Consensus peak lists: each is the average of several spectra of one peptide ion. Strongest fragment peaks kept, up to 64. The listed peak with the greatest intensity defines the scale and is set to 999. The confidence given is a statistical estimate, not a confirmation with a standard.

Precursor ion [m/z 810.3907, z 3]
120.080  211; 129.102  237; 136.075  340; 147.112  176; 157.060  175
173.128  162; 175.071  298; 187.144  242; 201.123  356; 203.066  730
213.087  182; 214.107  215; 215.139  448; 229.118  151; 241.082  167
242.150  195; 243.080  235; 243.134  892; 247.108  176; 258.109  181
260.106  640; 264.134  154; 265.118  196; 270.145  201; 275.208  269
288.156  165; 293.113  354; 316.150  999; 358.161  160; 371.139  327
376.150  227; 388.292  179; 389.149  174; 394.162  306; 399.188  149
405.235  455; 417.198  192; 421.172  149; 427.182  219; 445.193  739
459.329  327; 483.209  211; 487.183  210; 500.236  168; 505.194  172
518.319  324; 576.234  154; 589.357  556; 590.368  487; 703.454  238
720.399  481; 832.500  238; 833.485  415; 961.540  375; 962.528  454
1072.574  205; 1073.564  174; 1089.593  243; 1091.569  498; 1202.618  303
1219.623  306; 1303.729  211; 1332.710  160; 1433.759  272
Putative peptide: SDLEMQYETLQEELM(ox)ALKKN (near certain, 99%)
Modifications: oxidation on M15
Elemental formula: C103H169N25O38S2
Calculated monoisotopic mass: 2428.1502 Da
Intensity explained: 44%
Protein: Keratin, type I cytoskeletal 9 (KRT9, P35527)
What each peak is:
136.075 → imm Y
175.071 → a2
203.066 → b2
288.156 → a3
316.150 → b3
358.161 → internal DLE
371.139 → internal EMQ-H2O
376.150 → internal YET-H2O
389.149 → internal EMQ
394.162 → internal YET
417.198 → a4
421.172 → internal QYE
427.182 → b4-H2O
445.193 → b4
500.236 → internal LQEE
576.234 → b5
720.399 → y6
833.485 → y7
962.528 → y8
1073.564 → y9-H2O
1091.569 → y9
1202.618 → y10-NH3
1219.623 → y10
1332.710 → y11
1433.759 → y12

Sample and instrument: Sample from Homo sapiens. MS/MS fragmentation: HCD.